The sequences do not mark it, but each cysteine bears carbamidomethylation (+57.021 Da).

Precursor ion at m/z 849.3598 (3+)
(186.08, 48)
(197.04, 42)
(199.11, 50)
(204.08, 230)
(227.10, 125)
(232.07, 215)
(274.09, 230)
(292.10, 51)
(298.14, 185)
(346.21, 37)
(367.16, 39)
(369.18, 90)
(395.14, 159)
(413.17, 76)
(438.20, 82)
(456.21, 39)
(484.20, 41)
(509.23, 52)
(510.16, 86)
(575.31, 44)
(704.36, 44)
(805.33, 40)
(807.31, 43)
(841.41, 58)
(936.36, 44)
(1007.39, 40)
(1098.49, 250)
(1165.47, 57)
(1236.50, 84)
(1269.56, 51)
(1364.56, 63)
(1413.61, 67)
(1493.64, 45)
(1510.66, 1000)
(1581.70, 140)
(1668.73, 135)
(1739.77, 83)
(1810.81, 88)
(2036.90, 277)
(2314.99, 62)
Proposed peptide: CAYDPEAASAPGSGNPCHEASAAQK (prob. 99%)
Modified residues: only the fixed ones | Formula: C103H156N32O40S2 | Monoisotopic mass: 2545.0598 Da | Precursor mass error: -0.9 ppm | Source protein: Dermcidin (DCD, P81605) | Protein's organism: Homo sapiens | Specificity: one end was not made by the enzyme | Order not fixed by the main ion series: C1-A2, P5-E6, G12-S13, G14-N15, P16-C17, A20-A22, A23-K25
Peaks accounted for:
199.11	PE-CO internal
204.08	a2
227.10	PE internal
232.07	b2
298.14	PEA internal
346.21	y3
369.18	PEAA internal
395.14	b3
456.21	PEAAS internal
510.16	b4
575.31	y6
704.36	y7
841.41	y8
1098.49	y10
1269.56	y12
1413.61	y14
1493.64	y15-NH3
1510.66	y15
1581.70	y16
1668.73	y17
1739.77	y18
1810.81	y19
2036.90	y21
2314.99	y23

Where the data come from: Organism(s): Homo sapiens. Conditions of this sample: material: eccrine sweat; clinical group: healthy. For digestion, trypsin was used. Which instrument? Q Exactive Plus. Fragment m/z values are singly charged equivalents where a charge could be assigned, and as recorded otherwise.